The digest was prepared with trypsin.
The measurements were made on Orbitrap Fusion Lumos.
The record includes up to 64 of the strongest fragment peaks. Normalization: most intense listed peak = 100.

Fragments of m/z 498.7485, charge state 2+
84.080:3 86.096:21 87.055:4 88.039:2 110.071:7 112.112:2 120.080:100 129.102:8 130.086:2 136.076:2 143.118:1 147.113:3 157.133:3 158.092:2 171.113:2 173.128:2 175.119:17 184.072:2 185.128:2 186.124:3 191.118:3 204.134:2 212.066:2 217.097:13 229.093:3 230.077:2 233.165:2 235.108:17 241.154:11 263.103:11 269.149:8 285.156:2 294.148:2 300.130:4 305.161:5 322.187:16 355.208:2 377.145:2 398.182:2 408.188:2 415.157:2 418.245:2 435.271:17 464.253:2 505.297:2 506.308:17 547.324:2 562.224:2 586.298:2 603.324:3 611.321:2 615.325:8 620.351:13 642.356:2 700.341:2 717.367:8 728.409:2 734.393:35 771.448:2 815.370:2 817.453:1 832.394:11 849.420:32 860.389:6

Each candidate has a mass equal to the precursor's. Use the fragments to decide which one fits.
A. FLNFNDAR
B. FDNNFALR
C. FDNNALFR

C fits best. Per candidate, the matched b and y ions number 2 for A, 7 for B and 10 for C.

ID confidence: 0.99
Assigned peaks: imm(F) 120.080 | y6 734.393 | y7 849.420 | imm(L/I) 86.096 | y3 435.271 | y4 506.308 | a2 235.108 | y1 175.119 | y2 322.187 | y5 620.351 | b2 263.103 | y7-17 832.394 | y6-17 717.367 | y2-17 305.161 | imm(N) 87.055 | internal NNA 300.130 | internal AL-28 157.133 | internal NN 229.093 | y5-17 603.324 | imm(D) 88.039 | b3 377.145 | y1-17 158.092 | internal DN 230.077 | internal AL 185.128 | y3-17 418.245 | internal DNNA 415.157 | b5 562.224